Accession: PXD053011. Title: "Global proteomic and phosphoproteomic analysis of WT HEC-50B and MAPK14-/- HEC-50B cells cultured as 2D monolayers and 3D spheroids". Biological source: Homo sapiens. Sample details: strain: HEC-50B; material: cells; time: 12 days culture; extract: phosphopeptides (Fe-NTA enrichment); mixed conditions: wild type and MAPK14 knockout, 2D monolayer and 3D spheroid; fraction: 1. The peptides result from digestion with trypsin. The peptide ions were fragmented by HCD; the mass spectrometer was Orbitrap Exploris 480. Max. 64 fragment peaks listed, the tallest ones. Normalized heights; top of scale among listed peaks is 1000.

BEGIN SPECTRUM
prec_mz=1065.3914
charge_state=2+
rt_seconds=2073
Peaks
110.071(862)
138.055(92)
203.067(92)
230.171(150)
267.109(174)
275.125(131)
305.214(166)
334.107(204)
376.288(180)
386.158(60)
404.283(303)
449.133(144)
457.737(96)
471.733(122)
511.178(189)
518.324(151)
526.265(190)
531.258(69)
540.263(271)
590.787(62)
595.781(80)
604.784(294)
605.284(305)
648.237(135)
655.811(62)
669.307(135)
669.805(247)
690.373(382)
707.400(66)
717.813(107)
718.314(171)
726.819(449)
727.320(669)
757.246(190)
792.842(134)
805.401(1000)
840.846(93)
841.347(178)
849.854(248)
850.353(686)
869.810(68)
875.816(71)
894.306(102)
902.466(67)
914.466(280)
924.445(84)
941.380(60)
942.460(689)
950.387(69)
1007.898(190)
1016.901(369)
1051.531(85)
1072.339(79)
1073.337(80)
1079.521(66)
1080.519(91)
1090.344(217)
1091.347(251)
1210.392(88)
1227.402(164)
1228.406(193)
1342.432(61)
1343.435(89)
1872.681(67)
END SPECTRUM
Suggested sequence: (+304.21)-VNGDDHHEEDMDMS(+79.97)D (0.99)
Chemical formula: C74[13C]7H122N21[15N]2O38PS2 | Theoretical neutral mass: 2128.7676 Da | Explained intensity: 71% | Bond coverage: 10 of 14 | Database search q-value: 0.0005 | Observed mass: 2128.768 Da
Ions assigned:
110.071	immonium H
203.067	y2-H3PO4
267.109	int HE
275.125	int HH
305.214	whole tag
334.107	y3-H3PO4
376.288	a1
404.283	b1
449.133	y4-H3PO4
511.178	int HEED
518.324	b2
531.258	b7-H2O²⁺
540.263	b7²⁺
595.781	b8-H2O²⁺
604.784	b8²⁺
605.284	b8²⁺ 13C
669.307	b9²⁺
690.373	b4
717.813	b10-H2O²⁺
718.314	b10-H2O²⁺ 13C
726.819	b10²⁺
727.320	b10²⁺ 13C
805.401	b5
840.846	b12-H2O²⁺
841.347	b12-NH3²⁺
849.854	b12²⁺
914.466	a6
924.445	b6-H2O
942.460	b6
1051.531	a7
1079.521	b7
1090.344	y9-H3PO4
1091.347	y9-H3PO4 13C
1227.402	y10-H3PO4
1228.406	y10-H3PO4 13C
1342.432	y11-H3PO4
1343.435	y11-H3PO4 13C